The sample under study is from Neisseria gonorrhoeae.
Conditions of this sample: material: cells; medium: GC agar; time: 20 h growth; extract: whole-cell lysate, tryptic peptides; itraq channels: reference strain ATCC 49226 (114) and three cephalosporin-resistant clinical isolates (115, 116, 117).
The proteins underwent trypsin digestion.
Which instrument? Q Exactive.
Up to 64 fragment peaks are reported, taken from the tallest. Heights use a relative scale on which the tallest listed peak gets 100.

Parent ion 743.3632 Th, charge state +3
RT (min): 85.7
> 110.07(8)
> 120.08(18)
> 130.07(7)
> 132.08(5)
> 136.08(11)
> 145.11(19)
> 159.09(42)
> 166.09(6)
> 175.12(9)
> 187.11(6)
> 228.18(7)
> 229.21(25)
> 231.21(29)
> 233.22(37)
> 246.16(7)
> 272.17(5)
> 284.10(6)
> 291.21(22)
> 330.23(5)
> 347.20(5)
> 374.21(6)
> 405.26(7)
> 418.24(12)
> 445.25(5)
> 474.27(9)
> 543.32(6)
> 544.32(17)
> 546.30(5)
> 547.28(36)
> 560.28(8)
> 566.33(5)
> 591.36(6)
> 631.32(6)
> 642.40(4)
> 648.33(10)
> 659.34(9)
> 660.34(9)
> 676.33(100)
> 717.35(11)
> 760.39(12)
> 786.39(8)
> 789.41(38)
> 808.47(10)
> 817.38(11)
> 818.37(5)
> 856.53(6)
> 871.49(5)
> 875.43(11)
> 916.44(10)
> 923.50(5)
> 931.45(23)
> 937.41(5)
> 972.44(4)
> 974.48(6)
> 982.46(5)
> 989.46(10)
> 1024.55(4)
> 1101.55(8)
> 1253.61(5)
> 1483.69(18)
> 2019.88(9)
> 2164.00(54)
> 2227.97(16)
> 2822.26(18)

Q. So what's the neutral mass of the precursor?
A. With 1.00728 as the proton mass, (m/z − 1.00728) × 3 = 2227.068 Da.

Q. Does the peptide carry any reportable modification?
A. Yes. Modification entry: an iTRAQ 4-plex tag on the N-terminus and an iTRAQ 4-plex tag on K13.

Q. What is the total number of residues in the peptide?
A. Residues: 17.

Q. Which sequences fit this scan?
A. [+144.1021]-TTAEEIWNDTDGK[+144.1021]VDVF
P(correct): 90%

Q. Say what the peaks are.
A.
166.09	y1
808.47	y6
923.50	y7
1024.55	y8
1253.61	y10
246.16	b1
347.20	b2
418.24	b3
547.28	b4
676.33	b5
789.41	b6
875.43	b13++
916.44	b14-NH3++
648.33	a5
445.25	int DGK[+144.1021]
544.32	int DGK[+144.1021]V
546.30	int TDGK[+144.1021]
120.08	F immonium
159.09	W immonium
145.11	cleaved tag